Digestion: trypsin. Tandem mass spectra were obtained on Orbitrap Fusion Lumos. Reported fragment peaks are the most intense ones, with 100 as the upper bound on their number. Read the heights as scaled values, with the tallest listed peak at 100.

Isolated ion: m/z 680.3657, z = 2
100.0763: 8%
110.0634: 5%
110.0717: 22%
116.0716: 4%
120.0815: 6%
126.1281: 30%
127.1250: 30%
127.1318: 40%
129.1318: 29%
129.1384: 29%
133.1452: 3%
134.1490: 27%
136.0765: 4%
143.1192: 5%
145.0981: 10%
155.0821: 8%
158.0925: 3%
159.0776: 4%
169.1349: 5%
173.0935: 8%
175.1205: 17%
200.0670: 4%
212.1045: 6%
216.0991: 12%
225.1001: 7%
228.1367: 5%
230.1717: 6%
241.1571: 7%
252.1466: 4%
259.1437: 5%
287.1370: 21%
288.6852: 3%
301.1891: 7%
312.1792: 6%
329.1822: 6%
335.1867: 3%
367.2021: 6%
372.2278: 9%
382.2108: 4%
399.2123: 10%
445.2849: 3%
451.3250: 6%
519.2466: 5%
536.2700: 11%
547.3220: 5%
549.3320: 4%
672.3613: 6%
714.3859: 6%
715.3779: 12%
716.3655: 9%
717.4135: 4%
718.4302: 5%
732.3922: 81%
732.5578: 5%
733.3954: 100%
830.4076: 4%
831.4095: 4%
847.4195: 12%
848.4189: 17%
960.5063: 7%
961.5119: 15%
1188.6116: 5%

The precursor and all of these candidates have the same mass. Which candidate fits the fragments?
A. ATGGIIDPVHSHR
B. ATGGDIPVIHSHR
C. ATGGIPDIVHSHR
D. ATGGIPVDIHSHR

A. Count of matched b and y ions: 10 for A, 7 for B, 8 for C and 8 for D.

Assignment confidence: 0.99
Matched peaks:
* 110.0717 = imm(H)
* 145.0981 = a2
* 155.0821 = b2-H2O
* 158.0925 = y1-NH3
* 173.0935 = b2
* 175.1205 = y1
* 212.1045 = b3-H2O
* 216.0991 = internal TGG
* 228.1367 = internal GGI
* 259.1437 = a4
* 287.1370 = b4
* 312.1792 = y2
* 329.1822 = internal TGGI
* 382.2108 = b5-H2O
* 399.2123 = y3
* 519.2466 = y4-NH3
* 536.2700 = y4
* 714.3859 = y6-H2O
* 732.3922 = y6
* 847.4195 = y7
* 960.5063 = y8
* 961.5119 = b10